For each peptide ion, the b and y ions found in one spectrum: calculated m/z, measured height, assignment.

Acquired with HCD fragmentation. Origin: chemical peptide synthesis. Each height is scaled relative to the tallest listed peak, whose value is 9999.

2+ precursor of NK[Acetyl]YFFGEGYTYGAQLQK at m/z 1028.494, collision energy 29
1. 147.113,300 "y1+"
2. 275.171,500 "y2+"
3. 285.156,9999 "b2+"
4. 388.255,900 "y3+"
5. 448.219,5600 "b3+"
6. 516.314,900 "y4+"
7. 587.351,600 "y5+"
8. 595.287,1000 "b4+"
9. 644.373,2400 "y6+"
10. 742.356,400 "b5+"
11. 799.377,200 "b6+"
12. 807.436,1500 "y7+"
13. 908.484,1700 "y8+"
14. 928.420,200 "b7+"
15. 1071.547,800 "y9+"
16. 1128.568,2400 "y10+"
17. 1257.611,700 "y11+"
18. 1314.632,3300 "y12+"
19. 1461.701,2700 "y13+"
20. 1608.769,1800 "y14+"
21. 1771.833,1100 "y15+"

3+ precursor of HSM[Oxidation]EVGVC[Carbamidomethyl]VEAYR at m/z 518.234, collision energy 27
1. 175.119,1000 "y1+"
2. 225.098,1000 "b2+"
3. 251.092,300 "b4++"
4. 300.626,700 "b5++"
5. 319.169,600 "y5++"
6. 329.137,1500 "b6++"
7. 338.182,800 "y2+"
8. 372.134,300 "b3+"
9. 378.671,1000 "b7++"
10. 399.184,3200 "y6++"
11. 409.219,3100 "y3+"
12. 448.718,300 "y7++"
13. 458.686,500 "b8++"
14. 501.176,1800 "b4+"
15. 538.262,9999 "y4+"
16. 600.245,2800 "b5+"
17. 637.330,7699 "y5+"
18. 657.266,9198 "b6+"
19. 756.334,6699 "b7+"
20. 797.361,9398 "y6+"
21. 896.429,300 "y7+"
22. 916.365,2199 "b8+"
23. 953.451,1400 "y8+"
24. 1015.434,300 "b9+"

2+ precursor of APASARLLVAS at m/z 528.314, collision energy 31
1. 106.050,2099 "y1+"
2. 169.097,4599 "b2+"
3. 177.087,5097 "y2+"
4. 240.134,1700 "b3+"
5. 276.155,700 "y3+"
6. 327.166,600 "b4+"
7. 334.198,700 "b7++"
8. 390.740,5000 "b8++"
9. 440.274,9999 "b9++"
10. 475.793,2099 "b10++"
11. 492.795,7797 "y10++"
12. 554.305,400 "b6+"
13. 658.425,400 "y6+"
14. 667.389,1400 "b7+"
15. 729.462,1100 "y7+"
16. 780.473,6401 "b8+"
17. 816.494,4399 "y8+"
18. 879.541,7299 "b9+"
19. 887.531,8100 "y9+"
20. 950.578,1300 "b10+"
21. 984.584,800 "y10+"

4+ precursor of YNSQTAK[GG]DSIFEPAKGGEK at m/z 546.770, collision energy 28
1. 147.113,1600 "y1+"
2. 278.114,4199 "b2+"
3. 343.695,5698 "y7++"
4. 365.146,900 "b3+"
5. 390.198,1500 "y4+"
6. 481.751,4299 "y9++"
7. 507.263,3401 "y13+++"
8. 511.731,500 "b8++"
9. 518.293,1300 "y5+"
10. 530.942,1800 "y14+++"
11. 538.293,3300 "y10++"
12. 564.625,1600 "y15+++"
13. 581.809,2900 "y11++"
14. 589.330,500 "y6+"
15. 594.252,800 "b5+"
16. 607.311,700 "y16+++"
17. 636.322,6498 "y17+++"
18. 639.322,8197 "y12++"
19. 665.289,800 "b6+"
20. 674.336,3899 "y18+++"
21. 686.383,9999 "y7+"
22. 760.391,3100 "y13++"
23. 795.910,2700 "y14++"
24. 815.426,2500 "y8+"
25. 846.434,4299 "y15++"
26. 962.494,2900 "y9+"

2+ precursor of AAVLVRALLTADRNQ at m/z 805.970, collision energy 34
1. 143.081,900 "b2+"
2. 147.076,8398 "y1+"
3. 242.150,6498 "b3+"
4. 261.119,600 "y2+"
5. 355.234,3300 "b4+"
6. 417.220,9999 "y3+"
7. 454.302,600 "b5+"
8. 532.247,1100 "y4+"
9. 579.323,400 "y10++"
10. 603.284,1000 "y5+"
11. 610.404,2199 "b6+"
12. 628.857,600 "y11++"
13. 675.914,5000 "b13++"
14. 681.441,800 "b7+"
15. 685.399,800 "y12++"
16. 704.332,2400 "y6+"
17. 732.936,1300 "b14++"
18. 734.933,400 "y13++"
19. 794.525,1899 "b8+"
20. 817.416,2900 "y7+"
21. 907.609,2700 "b9+"
22. 930.500,1999 "y8+"
23. 1001.537,5097 "y9+"
24. 1008.656,1300 "b10+"
25. 1079.693,1200 "b11+"
26. 1194.720,8197 "b12+"

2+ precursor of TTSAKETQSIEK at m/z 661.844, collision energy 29
1. 147.113,2400 "y1+"
2. 203.103,2700 "b2+"
3. 276.155,3100 "y2+"
4. 290.135,700 "b3+"
5. 361.172,900 "b4+"
6. 389.239,900 "y3+"
7. 467.727,300 "b9++"
8. 476.271,1000 "y4+"
9. 481.761,1500 "y8++"
10. 489.267,600 "b5+"
11. 517.280,1100 "y9++"
12. 560.796,9999 "y10++"
13. 604.330,600 "y5+"
14. 611.320,3200 "y11++"
15. 618.309,1200 "b6+"
16. 705.378,1999 "y6+"
17. 719.357,500 "b7+"
18. 834.420,4899 "y7+"
19. 847.416,600 "b8+"
20. 934.448,1500 "b9+"
21. 962.515,3501 "y8+"
22. 1033.552,1800 "y9+"
23. 1047.532,1200 "b10+"
24. 1176.574,1400 "b11+"

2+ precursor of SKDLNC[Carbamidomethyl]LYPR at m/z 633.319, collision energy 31
1. 175.119,500 "y1+"
2. 216.134,2600 "b2+"
3. 272.172,3000 "y2+"
4. 331.161,1899 "b3+"
5. 435.235,1800 "y3+"
6. 444.245,700 "b4+"
7. 468.242,700 "y7++"
8. 548.319,1200 "y4+"
9. 558.288,400 "b5+"
10. 589.803,1400 "y9++"
11. 708.350,2400 "y5+"
12. 718.319,200 "b6+"
13. 822.393,4799 "y6+"
14. 831.403,200 "b7+"
15. 935.477,3798 "y7+"
16. 994.466,500 "b8+"
17. 1050.504,9999 "y8+"